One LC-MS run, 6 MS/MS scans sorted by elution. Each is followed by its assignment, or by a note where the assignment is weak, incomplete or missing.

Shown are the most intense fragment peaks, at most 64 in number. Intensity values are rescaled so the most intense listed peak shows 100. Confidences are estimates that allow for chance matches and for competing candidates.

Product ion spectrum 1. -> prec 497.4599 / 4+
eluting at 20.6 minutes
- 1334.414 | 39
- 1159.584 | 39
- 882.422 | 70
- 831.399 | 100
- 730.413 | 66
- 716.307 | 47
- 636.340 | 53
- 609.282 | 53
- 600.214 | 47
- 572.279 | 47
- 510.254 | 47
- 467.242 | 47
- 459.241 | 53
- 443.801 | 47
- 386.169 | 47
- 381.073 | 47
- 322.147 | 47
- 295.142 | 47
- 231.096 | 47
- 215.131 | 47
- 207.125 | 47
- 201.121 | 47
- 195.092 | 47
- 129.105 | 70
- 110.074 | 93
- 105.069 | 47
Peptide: VSGDSSHTETTAEEVPEDP
Estimated confidence: outside chance, 25%
Ions assigned: 231.10 [y2], 386.17 [b8^2], 716.31 [b14^2]

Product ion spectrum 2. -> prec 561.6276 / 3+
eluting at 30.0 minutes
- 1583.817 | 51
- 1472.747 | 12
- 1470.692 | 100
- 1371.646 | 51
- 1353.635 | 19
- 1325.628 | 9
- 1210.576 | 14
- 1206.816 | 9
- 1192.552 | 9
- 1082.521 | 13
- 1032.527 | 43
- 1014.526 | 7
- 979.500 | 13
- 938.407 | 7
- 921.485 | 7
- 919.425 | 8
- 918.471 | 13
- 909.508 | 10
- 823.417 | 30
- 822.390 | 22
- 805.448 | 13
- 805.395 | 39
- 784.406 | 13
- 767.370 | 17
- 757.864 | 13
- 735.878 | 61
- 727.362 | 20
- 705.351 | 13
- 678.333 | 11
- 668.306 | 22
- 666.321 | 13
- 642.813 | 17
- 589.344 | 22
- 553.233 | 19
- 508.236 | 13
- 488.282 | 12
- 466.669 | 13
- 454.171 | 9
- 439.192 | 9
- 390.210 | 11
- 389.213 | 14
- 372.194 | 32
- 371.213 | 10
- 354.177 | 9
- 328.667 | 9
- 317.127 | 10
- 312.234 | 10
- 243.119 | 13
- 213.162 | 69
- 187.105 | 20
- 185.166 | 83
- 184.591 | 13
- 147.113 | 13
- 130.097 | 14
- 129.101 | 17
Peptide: VIVSN(+0.98)HNLTDTVQNK
Estimated confidence: probable, 90%
Not ruled out: VIVSNHN(+0.98)LTDTVQNK - outside chance, 5%
Same sequence; the site is what is uncertain.
Elemental formula: C71H119N21O26
Order not shown by the fragments: N5-H6, T9-T11, Q13-N14
Ions assigned, assuming the first: 129.10 [y1-H2O], 147.11 [y1], 185.17 [a2], 213.16 [b2], 372.19 [y3-NH3], 389.21 [y3], 439.19 [internal VSN(+0.98)H], 488.28 [y4], 642.81 [y11^2], 727.36 [y13-NH3^2], 805.40 [y7], 918.47 [y8], 1014.53 [y9-H2O], 1032.53 [y9], 1353.64 [y12-H2O], 1371.65 [y12], 1470.69 [y13], 1583.82 [y14]

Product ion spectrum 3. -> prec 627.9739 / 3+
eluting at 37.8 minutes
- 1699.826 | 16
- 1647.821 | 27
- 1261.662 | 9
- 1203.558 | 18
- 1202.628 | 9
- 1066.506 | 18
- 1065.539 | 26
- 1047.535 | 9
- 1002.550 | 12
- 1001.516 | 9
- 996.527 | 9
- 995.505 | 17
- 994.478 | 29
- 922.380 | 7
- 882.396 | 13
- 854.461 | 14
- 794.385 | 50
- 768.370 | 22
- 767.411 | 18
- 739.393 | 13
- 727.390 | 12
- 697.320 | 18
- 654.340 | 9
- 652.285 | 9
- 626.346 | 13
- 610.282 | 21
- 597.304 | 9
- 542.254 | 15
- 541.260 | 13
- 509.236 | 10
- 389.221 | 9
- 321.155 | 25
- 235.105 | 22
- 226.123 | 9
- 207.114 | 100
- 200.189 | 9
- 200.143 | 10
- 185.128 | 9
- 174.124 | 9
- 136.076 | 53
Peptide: YALGFQHALSPSTSTC(+71.04)K
Estimated confidence: favoured, 75%
Ions assigned: 136.08 [imm Y], 185.13 [internal AL], 207.11 [a2], 235.11 [b2], 321.16 [y2], 509.24 [y4], 610.28 [y5], 697.32 [y6], 794.39 [y7], 994.48 [y9], 1001.52 [b9], 1065.54 [y10], 1647.82 [y15]

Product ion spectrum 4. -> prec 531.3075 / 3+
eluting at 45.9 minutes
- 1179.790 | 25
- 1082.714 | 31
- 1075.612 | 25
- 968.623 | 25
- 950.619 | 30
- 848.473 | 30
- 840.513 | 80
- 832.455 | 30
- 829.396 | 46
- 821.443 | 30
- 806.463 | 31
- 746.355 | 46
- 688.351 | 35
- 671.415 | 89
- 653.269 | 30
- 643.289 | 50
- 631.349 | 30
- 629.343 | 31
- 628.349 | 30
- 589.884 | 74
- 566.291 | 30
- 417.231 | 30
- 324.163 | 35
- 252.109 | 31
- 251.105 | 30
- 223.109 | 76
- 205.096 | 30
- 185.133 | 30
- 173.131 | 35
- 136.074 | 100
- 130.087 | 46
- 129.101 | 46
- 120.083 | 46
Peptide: SYYPLKPEIILQK
Estimated confidence: probable, 90%
Elemental formula: C77H122N16O20
Order not shown by the fragments: S1-Y2, P4-L5, K6-K13
Ions assigned: 130.09 [y1-NH3], 223.11 [a2], 251.11 [b2], 589.88 [y10^2], 671.42 [y11^2], 950.62 [y8-H2O], 968.62 [y8]

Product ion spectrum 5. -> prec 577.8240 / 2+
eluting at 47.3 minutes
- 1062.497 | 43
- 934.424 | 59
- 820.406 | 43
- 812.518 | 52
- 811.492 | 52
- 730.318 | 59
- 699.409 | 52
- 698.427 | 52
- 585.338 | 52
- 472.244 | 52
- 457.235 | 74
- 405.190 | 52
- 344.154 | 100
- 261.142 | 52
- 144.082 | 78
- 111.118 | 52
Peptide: none found

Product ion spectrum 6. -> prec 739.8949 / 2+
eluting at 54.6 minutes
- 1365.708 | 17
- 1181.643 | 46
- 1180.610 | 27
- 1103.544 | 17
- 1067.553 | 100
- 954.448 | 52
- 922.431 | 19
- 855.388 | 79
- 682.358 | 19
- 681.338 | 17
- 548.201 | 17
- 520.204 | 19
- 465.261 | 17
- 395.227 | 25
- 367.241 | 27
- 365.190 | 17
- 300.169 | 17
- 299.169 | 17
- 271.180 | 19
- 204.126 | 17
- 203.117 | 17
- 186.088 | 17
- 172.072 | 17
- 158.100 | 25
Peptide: IGQLLVC(+71.04)NC(+57.02)IFK
Estimated confidence: probable, 90%
Elemental formula: C66H111N17O17S2
Order not shown by the fragments: G2-Q3, N8-K12
Ions assigned: 186.09 [internal GQ], 271.18 [a3], 299.17 [b3], 395.23 [b4-NH3], 681.34 [y5], 855.39 [y6], 954.45 [y7], 1067.55 [y8], 1180.61 [y9], 1365.71 [y11]

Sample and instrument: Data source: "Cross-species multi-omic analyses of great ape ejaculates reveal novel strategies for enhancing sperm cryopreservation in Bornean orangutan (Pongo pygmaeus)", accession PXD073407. The study covers Pan troglodytes and Pongo pygmaeus. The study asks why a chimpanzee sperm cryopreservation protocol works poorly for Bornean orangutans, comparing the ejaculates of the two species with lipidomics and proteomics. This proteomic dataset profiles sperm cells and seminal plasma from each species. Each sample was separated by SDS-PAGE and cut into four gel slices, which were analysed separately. The proteins were cleaved with trypsin. MS used: Orbitrap Fusion.